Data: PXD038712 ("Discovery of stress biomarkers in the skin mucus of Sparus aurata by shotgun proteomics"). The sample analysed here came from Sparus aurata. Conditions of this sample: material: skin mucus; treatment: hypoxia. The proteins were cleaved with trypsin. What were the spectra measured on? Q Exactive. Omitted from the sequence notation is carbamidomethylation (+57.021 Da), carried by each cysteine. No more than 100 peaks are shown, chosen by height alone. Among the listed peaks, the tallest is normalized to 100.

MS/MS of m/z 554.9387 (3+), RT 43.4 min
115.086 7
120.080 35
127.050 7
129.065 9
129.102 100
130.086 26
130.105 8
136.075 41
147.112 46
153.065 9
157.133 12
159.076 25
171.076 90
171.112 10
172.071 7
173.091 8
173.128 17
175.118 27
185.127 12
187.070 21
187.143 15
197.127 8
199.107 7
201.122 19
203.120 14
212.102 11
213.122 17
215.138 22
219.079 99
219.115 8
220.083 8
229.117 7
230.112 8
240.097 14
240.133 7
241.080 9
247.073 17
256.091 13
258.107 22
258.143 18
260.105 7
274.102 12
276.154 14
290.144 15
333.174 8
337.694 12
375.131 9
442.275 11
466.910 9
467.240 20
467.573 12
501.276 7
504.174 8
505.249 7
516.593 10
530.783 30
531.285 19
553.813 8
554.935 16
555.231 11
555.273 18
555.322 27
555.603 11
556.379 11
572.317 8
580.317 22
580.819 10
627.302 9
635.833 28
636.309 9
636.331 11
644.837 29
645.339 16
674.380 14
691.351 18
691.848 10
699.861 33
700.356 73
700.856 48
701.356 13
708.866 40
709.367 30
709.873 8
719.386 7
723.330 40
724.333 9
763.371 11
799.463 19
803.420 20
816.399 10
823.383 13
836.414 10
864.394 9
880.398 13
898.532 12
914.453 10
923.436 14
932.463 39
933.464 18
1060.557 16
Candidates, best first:
1. DMQEVKEELREEK (99%)
Monoisotopic mass: 1661.7931 Da
Precursor error: +0.7 ppm
Matched intensity: 51%
Bonds covered: 10 of 12
Source protein: SH3 domain containing 21 (sh3d21, A0A671XES5)
Position in protein: 477-489
Protein's organism: Sparus aurata
Residues the ladder does not order: L9-E11
Peaks accounted for: 147.112 = y1, 276.154 = y2, 674.380 = y5, 337.694 = y5²⁺, 803.420 = y6, 932.463 = y7, 1060.557 = y8, 530.783 = y8²⁺, 580.317 = y9²⁺, 644.837 = y10²⁺, 708.866 = y11²⁺, 516.593 = y12³⁺, 247.073 = b2, 375.131 = b3, 504.174 = b4, 129.102 = y1-H2O, 130.086 = y1-NH3, 258.143 = y2-H2O, 914.453 = y7-H2O, 635.833 = y10-H2O²⁺, 699.861 = y11-H2O²⁺, 700.356 = y11-NH3²⁺, 219.079 = a2, 554.935 = p³⁺, 130.105 = y1-H2O 13C, 220.083 = a2 13C, 531.285 = y8²⁺ 13C, 555.273 = p³⁺ 13C, 555.603 = p³⁺ 13C2, 580.819 = y9²⁺ 13C, 636.331 = y10-H2O²⁺ 13C, 645.339 = y10²⁺ 13C, 700.856 = y11-NH3²⁺ 13C, 701.356 = y11-NH3²⁺ 13C2, 709.367 = y11²⁺ 13C, 709.873 = y11²⁺ 13C2, 933.464 = y7 13C